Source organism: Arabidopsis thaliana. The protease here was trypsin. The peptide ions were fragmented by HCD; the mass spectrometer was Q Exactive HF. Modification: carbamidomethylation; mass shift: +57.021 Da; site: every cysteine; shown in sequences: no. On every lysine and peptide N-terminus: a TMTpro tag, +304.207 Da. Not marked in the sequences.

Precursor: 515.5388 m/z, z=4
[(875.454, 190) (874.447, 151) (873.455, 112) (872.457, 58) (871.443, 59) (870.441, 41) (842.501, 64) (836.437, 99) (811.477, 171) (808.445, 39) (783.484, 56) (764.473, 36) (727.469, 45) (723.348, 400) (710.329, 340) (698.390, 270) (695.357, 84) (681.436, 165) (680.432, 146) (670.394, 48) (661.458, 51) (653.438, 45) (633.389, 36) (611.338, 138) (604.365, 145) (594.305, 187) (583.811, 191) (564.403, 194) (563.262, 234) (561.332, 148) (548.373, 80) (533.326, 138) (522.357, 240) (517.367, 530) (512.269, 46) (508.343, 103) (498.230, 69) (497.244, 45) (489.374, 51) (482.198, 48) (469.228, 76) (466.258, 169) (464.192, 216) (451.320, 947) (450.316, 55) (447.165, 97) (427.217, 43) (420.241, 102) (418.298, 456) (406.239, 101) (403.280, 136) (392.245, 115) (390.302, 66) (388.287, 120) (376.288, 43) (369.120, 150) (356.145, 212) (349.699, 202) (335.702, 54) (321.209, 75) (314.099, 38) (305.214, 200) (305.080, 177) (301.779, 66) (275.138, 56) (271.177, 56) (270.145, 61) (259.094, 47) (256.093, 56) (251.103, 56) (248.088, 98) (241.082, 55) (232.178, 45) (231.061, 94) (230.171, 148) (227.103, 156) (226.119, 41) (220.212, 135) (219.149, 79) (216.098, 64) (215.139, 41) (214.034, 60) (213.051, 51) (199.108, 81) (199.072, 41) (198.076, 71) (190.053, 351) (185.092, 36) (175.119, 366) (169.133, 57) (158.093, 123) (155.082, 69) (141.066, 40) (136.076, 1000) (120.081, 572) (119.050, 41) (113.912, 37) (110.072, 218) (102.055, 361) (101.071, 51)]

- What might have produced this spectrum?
  AGQHIPEELEEAK
Probability correct: 99%

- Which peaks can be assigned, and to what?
  101.071 (imm Q), 102.055 (imm E), 110.072 (imm H), 305.214 (whole tag), 349.699 (b4++), 406.239 (b5++), 451.320 (y1), 522.357 (y2), 561.332 (b3), 583.811 (b8++), 633.389 (y3-H2O), 670.394 (a4), 698.390 (b4), 783.484 (a5), 811.477 (b5)

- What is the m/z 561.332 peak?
  Ion b3 is the peak at m/z 561.332: the first 3 residues (AGQ), charge 1+.

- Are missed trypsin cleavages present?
  The peptide contains none.